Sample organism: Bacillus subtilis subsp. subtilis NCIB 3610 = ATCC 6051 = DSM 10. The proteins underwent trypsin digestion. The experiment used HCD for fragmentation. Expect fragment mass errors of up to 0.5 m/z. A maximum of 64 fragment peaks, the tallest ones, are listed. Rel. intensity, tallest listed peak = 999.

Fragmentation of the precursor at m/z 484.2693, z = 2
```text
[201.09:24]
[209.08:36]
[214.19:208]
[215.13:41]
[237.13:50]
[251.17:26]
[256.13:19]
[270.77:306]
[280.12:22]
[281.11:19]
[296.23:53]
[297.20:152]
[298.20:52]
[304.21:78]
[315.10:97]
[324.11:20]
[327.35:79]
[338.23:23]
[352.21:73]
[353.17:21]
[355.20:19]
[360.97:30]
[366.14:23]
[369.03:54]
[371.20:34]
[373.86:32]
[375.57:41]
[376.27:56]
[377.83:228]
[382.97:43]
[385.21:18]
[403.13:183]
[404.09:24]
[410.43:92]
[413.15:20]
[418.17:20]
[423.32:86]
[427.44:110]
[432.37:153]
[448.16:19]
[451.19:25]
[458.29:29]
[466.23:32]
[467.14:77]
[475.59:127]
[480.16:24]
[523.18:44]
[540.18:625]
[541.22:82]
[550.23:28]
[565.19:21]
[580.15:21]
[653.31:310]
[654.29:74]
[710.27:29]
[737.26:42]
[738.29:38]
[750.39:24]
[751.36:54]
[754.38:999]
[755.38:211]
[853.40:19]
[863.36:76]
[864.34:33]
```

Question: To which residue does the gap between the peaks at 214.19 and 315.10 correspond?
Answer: With a residue mass of 101.05, threonine (T) matches the gap of 100.91.

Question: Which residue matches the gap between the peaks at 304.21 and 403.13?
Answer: The distance between the peaks is 98.92, which fits the residue mass of valine (V), 99.07.

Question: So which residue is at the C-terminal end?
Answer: Arginine [R].

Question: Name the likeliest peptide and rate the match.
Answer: NVTIHVER, probability 99%

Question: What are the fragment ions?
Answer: {"754.38": "y6", "540.18": "y4", "653.31": "y5", "270.77": "y4^2+", "377.83": "y6^2+", "755.38": "y6 isotope", "214.19": "b2", "403.13": "y3", "297.20": "b3-18", "427.44": "y7^2+", "315.10": "b3", "541.22": "y4 isotope", "304.21": "y2", "654.29": "y5 isotope", "523.18": "y4-17", "404.09": "y3 isotope", "565.19": "b5"}

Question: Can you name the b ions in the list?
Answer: b2, b3 and b5.

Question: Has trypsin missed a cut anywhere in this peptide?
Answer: None.

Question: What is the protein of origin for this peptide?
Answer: Pantothenate synthetase (panC, P52998), residues 104 to 111.